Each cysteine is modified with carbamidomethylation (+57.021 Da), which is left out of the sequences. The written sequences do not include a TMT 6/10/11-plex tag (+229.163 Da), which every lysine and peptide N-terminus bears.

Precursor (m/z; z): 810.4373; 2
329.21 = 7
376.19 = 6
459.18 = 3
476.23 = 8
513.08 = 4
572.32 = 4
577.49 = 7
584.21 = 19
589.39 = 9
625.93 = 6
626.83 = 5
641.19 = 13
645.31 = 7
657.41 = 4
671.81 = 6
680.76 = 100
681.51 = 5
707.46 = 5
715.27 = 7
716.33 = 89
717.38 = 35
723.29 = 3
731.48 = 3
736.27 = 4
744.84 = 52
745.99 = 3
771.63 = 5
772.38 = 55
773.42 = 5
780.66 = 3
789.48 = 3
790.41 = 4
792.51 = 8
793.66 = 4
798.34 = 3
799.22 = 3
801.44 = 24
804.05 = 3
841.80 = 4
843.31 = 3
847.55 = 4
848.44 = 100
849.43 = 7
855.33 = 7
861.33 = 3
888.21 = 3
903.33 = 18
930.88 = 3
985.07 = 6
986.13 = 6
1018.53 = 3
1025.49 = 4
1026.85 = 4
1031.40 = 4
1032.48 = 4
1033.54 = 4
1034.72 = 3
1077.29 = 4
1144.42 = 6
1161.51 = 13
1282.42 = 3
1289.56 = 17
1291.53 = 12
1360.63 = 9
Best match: VFLQMPSEQAAGL (very high, 99%)
Modified residues: only the fixed ones
Theoretical neutral mass: 1618.8592 Da
Precursor mass error: +0.5 ppm
Bonds covered: 9 of 12
Protein: Collagen alpha-1(VIII) chain (COL8A1, P27658)
Species: Homo sapiens
Precursor neutral mass: 1618.860 Da
Ion assignments: 848.44: b5, 772.38: y8, 801.44: prec-H2O^2+, 903.33: y9, 1289.56: b9, 1161.51: b8, 1291.53: y12, 1360.63: b10, 589.39: b3, 476.23: b2, 329.21: b1, 849.43: b5 13C, 773.42: y8 13C, 1031.40: y10, 1032.48: b7, 459.18: y5

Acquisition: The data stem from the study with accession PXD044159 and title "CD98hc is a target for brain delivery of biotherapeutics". The specimen is from Homo sapiens. Digestion was done with trypsin. Data were collected with CID fragmentation on Orbitrap Fusion. Low-resolution MS/MS; allow 0.5 m/z on fragment masses.